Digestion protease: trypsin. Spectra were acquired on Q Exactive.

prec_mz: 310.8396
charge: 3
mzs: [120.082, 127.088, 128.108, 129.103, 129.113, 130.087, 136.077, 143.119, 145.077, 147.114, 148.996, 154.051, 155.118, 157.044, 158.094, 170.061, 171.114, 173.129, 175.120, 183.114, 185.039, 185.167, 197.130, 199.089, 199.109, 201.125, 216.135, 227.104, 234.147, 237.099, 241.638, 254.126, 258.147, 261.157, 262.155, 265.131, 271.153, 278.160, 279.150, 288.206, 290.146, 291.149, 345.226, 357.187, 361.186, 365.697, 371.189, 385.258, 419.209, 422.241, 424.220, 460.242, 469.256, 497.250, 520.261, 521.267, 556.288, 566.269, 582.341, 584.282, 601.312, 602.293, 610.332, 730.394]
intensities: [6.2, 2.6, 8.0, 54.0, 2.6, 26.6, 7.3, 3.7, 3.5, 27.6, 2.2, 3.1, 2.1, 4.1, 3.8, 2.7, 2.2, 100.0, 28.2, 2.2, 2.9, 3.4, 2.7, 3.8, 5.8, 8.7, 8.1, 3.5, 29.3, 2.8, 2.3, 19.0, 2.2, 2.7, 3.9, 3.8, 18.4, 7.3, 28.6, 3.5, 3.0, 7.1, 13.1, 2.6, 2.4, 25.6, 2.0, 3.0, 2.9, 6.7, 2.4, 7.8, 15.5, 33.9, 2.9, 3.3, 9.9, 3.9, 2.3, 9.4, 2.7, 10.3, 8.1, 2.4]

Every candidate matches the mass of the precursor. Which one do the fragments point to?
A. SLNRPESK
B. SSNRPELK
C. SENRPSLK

Candidate A: SLNRPESK.

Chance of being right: 95%
Fragment ions: 147.114 y_1, 234.147 y_2, 460.242 y_4, 730.394 y_6, 365.697 y_6(2+), 422.241 y_7(2+), 201.125 b_2, 129.103 y_1-H2O, 130.087 y_1-NH3, 216.135 y_2-H2O, 357.187 y_6-NH3(2+), 183.114 b_2-H2O, 173.129 a_2, 497.250 internal-NRPE, 129.113 immonium R